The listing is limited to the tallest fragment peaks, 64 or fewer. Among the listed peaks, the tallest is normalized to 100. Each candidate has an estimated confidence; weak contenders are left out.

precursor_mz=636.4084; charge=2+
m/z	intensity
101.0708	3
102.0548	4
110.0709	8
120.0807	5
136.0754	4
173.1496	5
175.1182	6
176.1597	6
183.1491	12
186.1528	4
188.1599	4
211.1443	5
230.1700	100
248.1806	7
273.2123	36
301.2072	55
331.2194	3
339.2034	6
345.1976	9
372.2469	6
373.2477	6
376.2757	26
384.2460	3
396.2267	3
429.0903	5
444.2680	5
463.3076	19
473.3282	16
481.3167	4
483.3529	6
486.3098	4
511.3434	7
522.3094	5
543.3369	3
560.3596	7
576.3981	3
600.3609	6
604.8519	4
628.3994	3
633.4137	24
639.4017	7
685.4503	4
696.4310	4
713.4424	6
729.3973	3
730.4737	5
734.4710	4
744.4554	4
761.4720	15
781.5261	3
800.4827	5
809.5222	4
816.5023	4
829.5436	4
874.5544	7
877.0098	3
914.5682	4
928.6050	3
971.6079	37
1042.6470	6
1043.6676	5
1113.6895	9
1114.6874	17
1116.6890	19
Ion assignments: 376.28 -> y1 | 463.31 -> y2 | 576.40 -> y3 | 633.41 -> y4 | 761.47 -> y5 | 874.55 -> y6 | 971.61 -> y7 | 486.31 -> y7^2 | 301.21 -> b1 | 511.34 -> b3 | 639.40 -> b4 | 696.43 -> b5 | 273.21 -> a1 | 483.35 -> a3 | 183.15 -> internal PI-CO | 211.14 -> internal PI | 339.20 -> internal PIQ | 396.23 -> internal PIQG | 101.07 -> Q immonium | 230.17 -> intact tag
Assignment: [TMT6plex]-APIQGLSK[TMT6plex] [0.99]
Theoretical neutral mass: 1270.8015 Da
Mass error: +0.6 ppm
Cleavages seen: 7 of 7
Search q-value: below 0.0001
From protein: Cilia- and flagella-associated protein 418 (Cfap418, Q6AY71)
Location: 98-105
Taxon: Rattus norvegicus
Precursor neutral mass: 1270.802 Da

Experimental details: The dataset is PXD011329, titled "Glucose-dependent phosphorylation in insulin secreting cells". The sample was taken from Rattus norvegicus. Conditions of this sample: strain: INS-1E; material: cell lysate; medium: Krebs-Ringer bicarbonate HEPES buffer; multiplexed conditions: high glucose 16.7 mM and low glucose 2.5 mM at 5, 30 and 60 min. Proteolysis: trypsin. Data acquired on LTQ Orbitrap Elite.